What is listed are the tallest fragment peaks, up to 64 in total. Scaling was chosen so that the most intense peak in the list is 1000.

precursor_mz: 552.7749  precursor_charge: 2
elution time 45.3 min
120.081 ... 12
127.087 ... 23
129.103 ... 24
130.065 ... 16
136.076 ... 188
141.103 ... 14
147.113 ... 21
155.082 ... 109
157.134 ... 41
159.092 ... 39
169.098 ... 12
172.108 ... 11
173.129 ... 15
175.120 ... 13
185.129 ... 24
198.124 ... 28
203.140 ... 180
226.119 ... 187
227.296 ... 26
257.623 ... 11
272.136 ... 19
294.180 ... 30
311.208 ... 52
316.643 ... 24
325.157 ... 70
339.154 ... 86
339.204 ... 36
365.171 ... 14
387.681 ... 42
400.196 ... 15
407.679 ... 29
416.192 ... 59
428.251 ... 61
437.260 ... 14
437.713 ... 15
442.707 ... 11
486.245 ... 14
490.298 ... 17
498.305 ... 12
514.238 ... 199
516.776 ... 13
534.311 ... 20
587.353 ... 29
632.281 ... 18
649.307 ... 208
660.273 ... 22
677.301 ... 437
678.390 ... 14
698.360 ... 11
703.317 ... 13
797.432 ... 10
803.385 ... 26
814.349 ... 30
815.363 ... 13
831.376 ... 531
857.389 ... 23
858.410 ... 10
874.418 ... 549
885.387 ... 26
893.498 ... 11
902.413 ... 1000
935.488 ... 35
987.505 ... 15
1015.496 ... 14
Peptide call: RDQNYPGAIA, probability 99%
PTMs: none
Precursor mass error: -0.7 ppm
Matched intensity: 85%
Bond coverage: 8 of 9
Protein match: Protease 1 (P15636)
Protein positions: 342-351
Taxon: Achromobacter lyticus
Peak labels: b8+ 902.413, a8+ 874.418, b7+ 831.376, b5+ 677.301, a5+ 649.307, b4+ 514.238, imm(Y) 136.076, int. PGA 226.119, y2+ 203.140, int. PG 155.082, b5++ 339.154, y5+ 428.251, b7++ 416.192, b6++ 387.681, int. PGAI 339.204, b7-NH3+ 814.349, b7-NH3++ 407.679, a7+ 803.385, b8-NH3+ 885.387, y2-H2O+ 185.129, int. PG-CO 127.087, b5-NH3+ 660.273, b2+ 272.136, a9+ 987.505, b3+ 400.196, a4+ 486.245, b9+ 1015.496, b8-H2O++ 442.707

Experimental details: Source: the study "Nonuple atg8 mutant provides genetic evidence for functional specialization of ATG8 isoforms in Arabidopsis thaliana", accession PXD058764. Sample species: Arabidopsis thaliana. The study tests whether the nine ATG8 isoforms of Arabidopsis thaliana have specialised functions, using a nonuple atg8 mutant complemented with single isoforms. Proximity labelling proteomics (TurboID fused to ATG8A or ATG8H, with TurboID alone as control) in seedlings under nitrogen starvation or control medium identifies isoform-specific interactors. Sample details: strain: Col-0; material: seedlings, 7-day-old; extract: streptavidin pull-down of biotinylated proteins, on-bead trypsin digest. Digestion was done with trypsin. The measurements used Orbitrap Exploris 480 as the mass spectrometer and HCD for fragmentation.